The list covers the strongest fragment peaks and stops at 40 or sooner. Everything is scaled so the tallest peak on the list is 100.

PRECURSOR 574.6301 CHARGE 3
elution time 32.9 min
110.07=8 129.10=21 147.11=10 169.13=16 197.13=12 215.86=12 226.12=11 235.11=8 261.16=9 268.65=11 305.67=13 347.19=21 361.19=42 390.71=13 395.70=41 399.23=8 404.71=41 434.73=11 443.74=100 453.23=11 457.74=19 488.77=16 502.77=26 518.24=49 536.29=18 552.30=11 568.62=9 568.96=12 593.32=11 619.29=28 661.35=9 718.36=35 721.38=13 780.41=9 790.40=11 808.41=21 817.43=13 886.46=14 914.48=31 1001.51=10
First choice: RELHGQSPVVTPC[Carbamidomethyl]NK
Confidence: confident, 99%
Modifications: carbamidomethylation on C13
Formula: C72H120N24O23S
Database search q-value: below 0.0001
Neutral mass: 1720.868 Da
Stretches of unproven order: R1-L3, P12-C13
Interpreted peaks: H immonium = 110.07, y1-H2O = 129.10, y1 = 147.11, PV-CO internal = 169.13, PV internal = 197.13, y2 = 261.16, b4²⁺ = 268.65, b6²⁺ = 361.19, b7-H2O²⁺ = 395.70, b3 = 399.23, b7²⁺ = 404.71, b8²⁺ = 453.23, y8²⁺ = 457.74, b9²⁺ = 502.77, y4 = 518.24, b4 = 536.29, b10²⁺ = 552.30, precursor-H2O³⁺ = 568.62, precursor-NH3³⁺ = 568.96, b5 = 593.32, y5 = 619.29, y6 = 718.36, b6 = 721.38, a7 = 780.41, b7-H2O = 790.40, b7 = 808.41, y7 = 817.43, y8 = 914.48, y9 = 1001.51

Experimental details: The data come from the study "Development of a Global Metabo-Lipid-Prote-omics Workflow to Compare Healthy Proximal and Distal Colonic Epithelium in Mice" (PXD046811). The material is from Mus musculus. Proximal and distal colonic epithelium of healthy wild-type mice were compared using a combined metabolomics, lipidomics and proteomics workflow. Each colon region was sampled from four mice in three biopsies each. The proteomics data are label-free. Proteins were subjected to digestion with trypsin. Run on Q Exactive HF-X, fragmented with HCD.